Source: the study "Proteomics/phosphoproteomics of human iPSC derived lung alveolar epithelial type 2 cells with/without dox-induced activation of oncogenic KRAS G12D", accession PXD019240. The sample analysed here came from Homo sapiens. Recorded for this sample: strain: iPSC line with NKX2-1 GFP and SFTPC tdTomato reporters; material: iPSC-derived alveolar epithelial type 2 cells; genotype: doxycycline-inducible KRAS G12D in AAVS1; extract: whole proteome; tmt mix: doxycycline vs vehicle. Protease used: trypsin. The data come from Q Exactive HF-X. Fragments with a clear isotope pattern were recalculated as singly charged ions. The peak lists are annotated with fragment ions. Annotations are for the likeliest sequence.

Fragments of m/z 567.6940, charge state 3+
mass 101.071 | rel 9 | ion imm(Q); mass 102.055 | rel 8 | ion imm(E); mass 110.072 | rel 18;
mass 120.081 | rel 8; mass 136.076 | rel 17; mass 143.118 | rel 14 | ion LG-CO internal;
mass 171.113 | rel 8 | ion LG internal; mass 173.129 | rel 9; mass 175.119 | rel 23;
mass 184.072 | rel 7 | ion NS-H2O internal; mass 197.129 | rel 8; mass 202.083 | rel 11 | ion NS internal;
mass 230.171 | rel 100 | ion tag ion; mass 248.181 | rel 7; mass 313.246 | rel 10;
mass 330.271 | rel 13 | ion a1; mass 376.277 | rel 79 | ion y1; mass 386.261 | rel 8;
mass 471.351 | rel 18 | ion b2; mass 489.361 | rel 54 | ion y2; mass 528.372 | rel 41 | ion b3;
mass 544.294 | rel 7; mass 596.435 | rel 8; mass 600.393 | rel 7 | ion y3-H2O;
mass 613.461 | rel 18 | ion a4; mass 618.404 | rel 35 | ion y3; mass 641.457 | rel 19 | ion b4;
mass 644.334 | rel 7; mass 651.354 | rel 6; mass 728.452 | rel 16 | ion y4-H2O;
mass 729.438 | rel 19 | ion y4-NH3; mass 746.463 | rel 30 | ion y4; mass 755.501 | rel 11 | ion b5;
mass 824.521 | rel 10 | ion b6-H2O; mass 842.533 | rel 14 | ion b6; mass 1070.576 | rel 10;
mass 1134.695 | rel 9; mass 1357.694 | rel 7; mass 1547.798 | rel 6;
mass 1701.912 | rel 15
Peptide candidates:
- K[TMT6plex]LGINSLQELK[TMT6plex], near certain
Formula: C71[13C]8H139N17[15N]2O21 | Precursor mass error: -0.0 ppm | Share of listed intensity explained: 75% | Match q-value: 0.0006